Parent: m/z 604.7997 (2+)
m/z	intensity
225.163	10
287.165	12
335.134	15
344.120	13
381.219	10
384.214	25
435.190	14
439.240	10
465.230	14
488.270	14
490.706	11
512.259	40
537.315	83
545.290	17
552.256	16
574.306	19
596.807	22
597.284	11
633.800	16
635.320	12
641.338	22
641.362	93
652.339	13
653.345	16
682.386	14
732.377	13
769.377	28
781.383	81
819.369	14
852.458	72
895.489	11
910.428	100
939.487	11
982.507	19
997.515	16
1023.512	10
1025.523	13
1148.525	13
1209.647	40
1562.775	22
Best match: ANIEEDYAKR - 0.99
Chemical formula: C51H81N15O19
Calculated monoisotopic mass: 1207.5833 Da
Error: +1.3 ppm
Share of listed intensity explained: 34%
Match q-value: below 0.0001
Organism: Schizosaccharomyces pombe
Assignments: 537.315 y4+, 652.339 y5+, 781.383 y6+, 910.428 y7+, 1023.512 y8+, 512.259 y8++, 635.320 y5-NH3+

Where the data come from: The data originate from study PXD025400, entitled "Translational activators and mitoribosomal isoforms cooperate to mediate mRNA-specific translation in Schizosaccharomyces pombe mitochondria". The biological material was derived from Schizosaccharomyces pombe 927. Sample details: material: mitochondria; extract: anti-cMyc immunoprecipitate. Proteolytic enzyme: trypsin. For these measurements the instrument was timsTOF Pro.